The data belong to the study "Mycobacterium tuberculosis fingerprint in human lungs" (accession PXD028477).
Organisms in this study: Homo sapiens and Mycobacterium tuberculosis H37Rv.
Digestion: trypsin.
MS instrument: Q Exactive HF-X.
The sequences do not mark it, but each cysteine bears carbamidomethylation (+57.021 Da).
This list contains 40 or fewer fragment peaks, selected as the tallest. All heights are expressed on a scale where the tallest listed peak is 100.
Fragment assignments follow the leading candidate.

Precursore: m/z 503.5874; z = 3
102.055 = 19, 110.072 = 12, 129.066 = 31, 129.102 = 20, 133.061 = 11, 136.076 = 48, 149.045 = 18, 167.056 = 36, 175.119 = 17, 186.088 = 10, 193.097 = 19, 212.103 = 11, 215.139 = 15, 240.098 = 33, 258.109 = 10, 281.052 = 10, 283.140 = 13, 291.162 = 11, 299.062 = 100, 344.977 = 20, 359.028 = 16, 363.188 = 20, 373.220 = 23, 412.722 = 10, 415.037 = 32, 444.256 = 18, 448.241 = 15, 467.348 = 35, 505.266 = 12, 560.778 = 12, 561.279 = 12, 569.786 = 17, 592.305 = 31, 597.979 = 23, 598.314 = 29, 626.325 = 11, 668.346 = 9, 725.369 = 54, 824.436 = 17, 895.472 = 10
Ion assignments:
a1: 102.06
Imm-H: 110.07
y1: 175.12
b2-H2O: 240.10
b2: 258.11
y5++: 291.16
y7++: 363.19
y3: 373.22
y8++: 412.72
y4: 444.26
y9++: 448.24
y10++: 505.27
y11-H2O++: 560.78
y11-H2O++ M+1: 561.28
y11++: 569.79
y12++: 626.33
y6: 668.35
y7: 725.37
y8: 824.44
y9: 895.47
Candidate peptides:
#1 EQLENAVGSHAPTR | confident, 99%
PTMs: none
Formula: C62H101N21O23
Calculated monoisotopic mass: 1507.7379 Da
Matched intensity: 39%
Cleavages seen: 11 of 13
Protein match: Proteasome-associated ATPase (mpa, P9WQN5)
Protein's organism: Mycobacterium tuberculosis
Observed mass: 1507.740 Da
Order taken from the database: E1-Q2, P12-T13